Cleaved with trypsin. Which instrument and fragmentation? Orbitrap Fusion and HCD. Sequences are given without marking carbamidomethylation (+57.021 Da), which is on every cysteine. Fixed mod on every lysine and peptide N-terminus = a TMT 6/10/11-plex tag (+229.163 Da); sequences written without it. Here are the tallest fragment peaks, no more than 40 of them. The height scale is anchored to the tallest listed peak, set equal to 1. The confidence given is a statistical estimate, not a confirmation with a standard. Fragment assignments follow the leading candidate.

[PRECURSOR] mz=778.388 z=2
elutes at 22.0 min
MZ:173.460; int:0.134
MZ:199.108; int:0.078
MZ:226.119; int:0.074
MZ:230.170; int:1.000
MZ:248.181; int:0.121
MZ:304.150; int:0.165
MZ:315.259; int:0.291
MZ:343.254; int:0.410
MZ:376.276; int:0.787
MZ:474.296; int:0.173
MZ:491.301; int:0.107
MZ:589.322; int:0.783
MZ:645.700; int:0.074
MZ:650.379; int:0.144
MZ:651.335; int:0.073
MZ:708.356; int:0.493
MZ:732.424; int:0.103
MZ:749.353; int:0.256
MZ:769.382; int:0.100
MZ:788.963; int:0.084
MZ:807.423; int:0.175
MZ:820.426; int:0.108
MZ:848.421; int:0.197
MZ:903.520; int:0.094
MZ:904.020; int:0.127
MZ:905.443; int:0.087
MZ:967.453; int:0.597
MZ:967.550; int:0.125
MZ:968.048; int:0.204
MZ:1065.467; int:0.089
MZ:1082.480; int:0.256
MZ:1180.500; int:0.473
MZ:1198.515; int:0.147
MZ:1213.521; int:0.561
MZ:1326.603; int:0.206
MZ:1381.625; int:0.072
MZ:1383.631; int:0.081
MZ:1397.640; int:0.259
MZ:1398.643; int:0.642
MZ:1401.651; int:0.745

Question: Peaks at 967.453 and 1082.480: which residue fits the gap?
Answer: The gap is 115.027, which matches aspartate (D), residue mass 115.027.

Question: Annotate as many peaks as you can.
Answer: 376.276 is y1, 491.301 is y2, 651.335 is y3, 708.356 is y4, 807.423 is y5, 967.453 is y6, 1082.480 is y7, 1213.521 is y8, 343.254 is b1, 474.296 is b2, 589.322 is b3, 749.353 is b4, 848.421 is b5, 905.443 is b6, 1065.467 is b7, 1180.500 is b8, 315.259 is a1, 820.426 is a5, 769.382 is parent-H2O++, 230.170 is cleaved tag

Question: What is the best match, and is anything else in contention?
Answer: IMDCVGCDK [high, 99%]

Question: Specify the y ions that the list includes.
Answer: y1, y2, y3, y4, y5, y6, y7 and y8.

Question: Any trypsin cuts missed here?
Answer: None.

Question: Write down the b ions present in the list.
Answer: b1, b2, b3, b4, b5, b6, b7 and b8.